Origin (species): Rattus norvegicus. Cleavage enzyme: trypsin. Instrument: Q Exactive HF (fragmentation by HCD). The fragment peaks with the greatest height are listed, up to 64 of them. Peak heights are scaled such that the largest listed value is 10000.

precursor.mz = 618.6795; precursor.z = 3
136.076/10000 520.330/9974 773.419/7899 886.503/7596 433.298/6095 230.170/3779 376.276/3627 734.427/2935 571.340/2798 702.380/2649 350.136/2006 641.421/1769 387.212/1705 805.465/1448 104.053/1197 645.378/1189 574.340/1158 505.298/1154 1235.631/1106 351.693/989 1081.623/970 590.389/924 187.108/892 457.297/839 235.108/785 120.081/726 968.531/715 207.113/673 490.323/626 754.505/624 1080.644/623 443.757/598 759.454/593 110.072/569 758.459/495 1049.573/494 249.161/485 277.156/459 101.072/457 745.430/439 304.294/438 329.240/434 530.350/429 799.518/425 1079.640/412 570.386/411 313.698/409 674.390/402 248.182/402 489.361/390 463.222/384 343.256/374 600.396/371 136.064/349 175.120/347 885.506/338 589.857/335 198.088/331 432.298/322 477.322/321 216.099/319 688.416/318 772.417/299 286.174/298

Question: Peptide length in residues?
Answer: It contains 13 residues.

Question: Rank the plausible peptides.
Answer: (tmt)-VQNMALYADVSGK(tmt) - confident, 99%

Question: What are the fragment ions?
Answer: 101.07 immonium Q | 104.05 immonium M | 136.08 immonium Y | 187.11 int. VS | 207.11 int. YA-CO | 230.17 tag ion | 235.11 int. YA | 249.16 int. LY-CO | 277.16 int. LY | 329.24 b1+ | 350.14 int. YAD | 376.28 y1+ | 433.30 y2+ | 457.30 b2+ | 463.22 int. LYAD | 520.33 y3+ | 571.34 b3+ | 674.39 a4+ | 702.38 b4+ | 734.43 y5+ | 773.42 b5+ | 805.47 y6+ | 886.50 b6+ | 968.53 y7+ | 1049.57 b7+ | 1081.62 y8+ | 1235.63 b9+

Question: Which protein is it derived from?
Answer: Translocon-associated protein subunit delta (Ssr4, Q07984), residues 61 to 73.